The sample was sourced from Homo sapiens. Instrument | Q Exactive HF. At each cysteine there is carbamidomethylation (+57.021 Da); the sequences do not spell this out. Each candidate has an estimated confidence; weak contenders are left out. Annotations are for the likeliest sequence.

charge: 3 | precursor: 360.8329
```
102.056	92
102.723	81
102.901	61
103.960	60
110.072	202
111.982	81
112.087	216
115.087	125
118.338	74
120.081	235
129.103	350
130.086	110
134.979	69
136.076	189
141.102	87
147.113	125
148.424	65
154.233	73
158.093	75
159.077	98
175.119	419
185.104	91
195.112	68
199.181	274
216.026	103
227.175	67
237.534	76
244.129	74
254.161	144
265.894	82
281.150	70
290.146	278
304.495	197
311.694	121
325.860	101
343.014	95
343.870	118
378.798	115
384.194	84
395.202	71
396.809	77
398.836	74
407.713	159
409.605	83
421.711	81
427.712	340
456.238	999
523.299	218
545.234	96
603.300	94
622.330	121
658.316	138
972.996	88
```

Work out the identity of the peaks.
{"175.119": "y1 +R", "290.146": "y2 +D", "158.093": "y1-NH3", "545.234": "y5-H3PO4", "658.316": "y6-H3PO4", "407.713": "y7-H3PO4 2+", "456.238": "y8-H3PO4 2+", "254.161": "b5-H3PO4 2+", "141.102": "a2", "102.056": "immonium E", "112.087": "immonium R-NH3"}

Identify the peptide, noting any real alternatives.
APRIS[Phospho]GEDR 0.99

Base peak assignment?
The ion observed at m/z 456.238 is y8-H3PO4 2+. It represents the last 8 residues (PRISGEDR), charge 2+ after loss of phosphoric acid.

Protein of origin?
GA-binding protein alpha chain (GABPA, Q06546), residues 299 to 307.